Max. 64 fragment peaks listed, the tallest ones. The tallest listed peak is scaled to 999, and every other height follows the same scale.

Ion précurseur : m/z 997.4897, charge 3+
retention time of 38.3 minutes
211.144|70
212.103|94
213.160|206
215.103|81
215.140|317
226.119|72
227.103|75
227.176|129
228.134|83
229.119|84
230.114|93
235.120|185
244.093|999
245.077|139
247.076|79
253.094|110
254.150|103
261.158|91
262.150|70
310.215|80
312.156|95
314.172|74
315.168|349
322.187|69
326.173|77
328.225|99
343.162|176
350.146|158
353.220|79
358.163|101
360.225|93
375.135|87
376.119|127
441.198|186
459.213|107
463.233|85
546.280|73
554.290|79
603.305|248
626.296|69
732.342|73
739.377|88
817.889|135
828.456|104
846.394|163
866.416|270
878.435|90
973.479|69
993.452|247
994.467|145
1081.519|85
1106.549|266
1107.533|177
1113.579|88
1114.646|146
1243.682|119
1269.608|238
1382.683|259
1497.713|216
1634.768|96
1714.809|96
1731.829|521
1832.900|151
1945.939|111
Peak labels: DV internal 215.10, IT internal 215.14, IL internal 227.18, DL internal 229.12, PH internal 235.12, b3 244.09, DE internal 245.08, MD internal 247.08, HD internal 253.09, LF internal 261.16, ITI-H2O internal 310.22, a4 315.17, y2 322.19, ITI internal 328.23, b4 343.16, PHD internal 350.15, y6-NH3 2+ 358.16, MDE internal 376.12, PHDL internal 463.23, y4 546.28, y5 603.31, y10-H2O 2+ 626.30, y6 732.34, PHDLYL internal 739.38, y13 2+ 817.89, y7 846.39, y14 2+ 866.42, y16 2+ 973.48, y8 993.45, y9 1106.55, y10 1269.61, y11 1382.68, y12 1497.71, y13 1634.77, y14-NH3 1714.81, y14 1731.83, y15 1832.90, y16 1945.94
Assignment: GADVMDEITILTPHDLYLFNEGSHFR - secure, 99%
Formula: C134H200N34O42S
Theoretical neutral mass: 2989.4280 Da
Share of listed intensity explained: 72%
Protein: 1,4-alpha-glucan branching enzyme GlgB (glgB, A0A0K2GH17)
Position in protein: 7-32

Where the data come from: Species sampled: Nitrospira moscoviensis. Sample details: strain: M-1; genome: NZ_CP011801.1; material: cells; medium: NOB mineral salts medium with nitrite; setting: membrane bioreactor, steady state; extract: membrane protein fraction (DDM solubilised). Proteins were subjected to digestion with trypsin. The instrument used was Q Exactive.